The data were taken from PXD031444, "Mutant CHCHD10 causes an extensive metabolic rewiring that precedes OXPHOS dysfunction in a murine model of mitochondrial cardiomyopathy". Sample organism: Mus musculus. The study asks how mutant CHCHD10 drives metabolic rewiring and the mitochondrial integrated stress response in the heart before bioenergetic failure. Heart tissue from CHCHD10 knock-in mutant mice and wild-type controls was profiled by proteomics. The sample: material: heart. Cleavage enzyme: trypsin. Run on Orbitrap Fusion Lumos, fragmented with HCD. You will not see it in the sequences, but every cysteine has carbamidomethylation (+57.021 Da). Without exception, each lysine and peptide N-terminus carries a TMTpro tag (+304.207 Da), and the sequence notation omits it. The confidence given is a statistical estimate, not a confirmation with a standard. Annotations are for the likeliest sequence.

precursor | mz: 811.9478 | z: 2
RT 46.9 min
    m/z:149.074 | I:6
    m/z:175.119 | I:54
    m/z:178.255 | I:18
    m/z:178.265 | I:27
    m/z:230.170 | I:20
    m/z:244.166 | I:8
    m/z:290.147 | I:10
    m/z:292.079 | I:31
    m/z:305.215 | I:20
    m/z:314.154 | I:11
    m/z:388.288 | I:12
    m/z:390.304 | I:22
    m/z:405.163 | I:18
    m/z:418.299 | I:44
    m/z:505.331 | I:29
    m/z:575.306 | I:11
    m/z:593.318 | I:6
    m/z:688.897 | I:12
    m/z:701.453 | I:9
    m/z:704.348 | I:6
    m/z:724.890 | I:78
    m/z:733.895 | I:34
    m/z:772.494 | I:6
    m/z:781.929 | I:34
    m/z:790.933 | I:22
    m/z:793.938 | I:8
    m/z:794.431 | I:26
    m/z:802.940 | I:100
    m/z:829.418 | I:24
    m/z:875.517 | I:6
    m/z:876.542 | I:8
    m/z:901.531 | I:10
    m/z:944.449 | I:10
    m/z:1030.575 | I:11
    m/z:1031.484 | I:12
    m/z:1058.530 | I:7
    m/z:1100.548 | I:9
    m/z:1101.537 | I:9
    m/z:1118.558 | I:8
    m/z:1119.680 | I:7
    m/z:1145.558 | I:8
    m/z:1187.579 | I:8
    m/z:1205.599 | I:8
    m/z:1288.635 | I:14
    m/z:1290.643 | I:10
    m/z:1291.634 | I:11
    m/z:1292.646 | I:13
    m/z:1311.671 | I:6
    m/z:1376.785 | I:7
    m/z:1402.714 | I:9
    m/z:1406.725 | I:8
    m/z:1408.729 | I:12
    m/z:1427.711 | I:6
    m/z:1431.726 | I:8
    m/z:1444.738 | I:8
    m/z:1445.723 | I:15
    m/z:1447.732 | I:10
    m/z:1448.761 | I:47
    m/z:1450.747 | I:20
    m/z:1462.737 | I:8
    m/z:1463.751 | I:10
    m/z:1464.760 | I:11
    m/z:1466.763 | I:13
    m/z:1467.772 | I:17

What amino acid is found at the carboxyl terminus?
R, arginine.

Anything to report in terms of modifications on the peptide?
No reportable modification.

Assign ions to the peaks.
precursor-18(2+) (802.940), b10(2+) (724.890), y1 (175.119), b10 (1448.761), b1 (418.299), b2 (505.331), a1 (390.304), cleaved tag (305.215), y4-18 (575.306), b7 (1030.575), b6 (901.531), y2 (290.147), b4 (701.453), y9-17 (1101.537), y9-18 (1100.548), y9 (1118.558), y10 (1205.599), y10-18 (1187.579), y4 (593.318), y5-18 (704.348), b5 (772.494)

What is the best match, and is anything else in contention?
LSPVAEEFRDR (very high)

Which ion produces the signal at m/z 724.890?
m/z 724.890 represents b10(2+), namely the first 10 residues (LSPVAEEFRD), charge 2+.

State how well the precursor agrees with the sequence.
The theoretical value, m/z 811.9447, yields a relative error of +3.8 ppm.

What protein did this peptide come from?
Apolipoprotein A-I (Apoa1, Q00623), residues 164 to 174.